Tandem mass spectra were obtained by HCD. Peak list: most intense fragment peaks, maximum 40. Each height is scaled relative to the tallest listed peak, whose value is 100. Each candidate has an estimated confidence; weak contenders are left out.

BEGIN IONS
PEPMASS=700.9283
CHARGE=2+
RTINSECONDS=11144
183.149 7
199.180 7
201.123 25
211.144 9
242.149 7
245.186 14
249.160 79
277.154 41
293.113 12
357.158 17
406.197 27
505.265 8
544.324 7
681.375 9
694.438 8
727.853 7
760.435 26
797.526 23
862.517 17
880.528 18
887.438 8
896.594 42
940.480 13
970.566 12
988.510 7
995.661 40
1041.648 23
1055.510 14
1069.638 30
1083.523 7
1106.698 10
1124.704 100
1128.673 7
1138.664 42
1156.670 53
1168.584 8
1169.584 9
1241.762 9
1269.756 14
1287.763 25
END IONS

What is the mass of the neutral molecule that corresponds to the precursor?
Take the m/z, subtract 1.00728, multiply what remains by 2, and you get 1399.842 Da.

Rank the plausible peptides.
IYEVVRPLVSLL 0.99

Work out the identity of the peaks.
183.149 → PL-CO internal
201.123 → SL internal
211.144 → PL internal
245.186 → y2
249.160 → a2
277.154 → b2
293.113 → YE internal
406.197 → b3
505.265 → b4
760.435 → b6
797.526 → y7
896.594 → y8
970.566 → b8
995.661 → y9
1041.648 → a9
1069.638 → b9
1106.698 → y10-H2O
1124.704 → y10
1128.673 → a10
1138.664 → b10-H2O
1156.670 → b10
1241.762 → a11
1269.756 → b11
1287.763 → y11

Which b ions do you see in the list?
b2, b3, b4, b6, b8, b9, b10 and b11.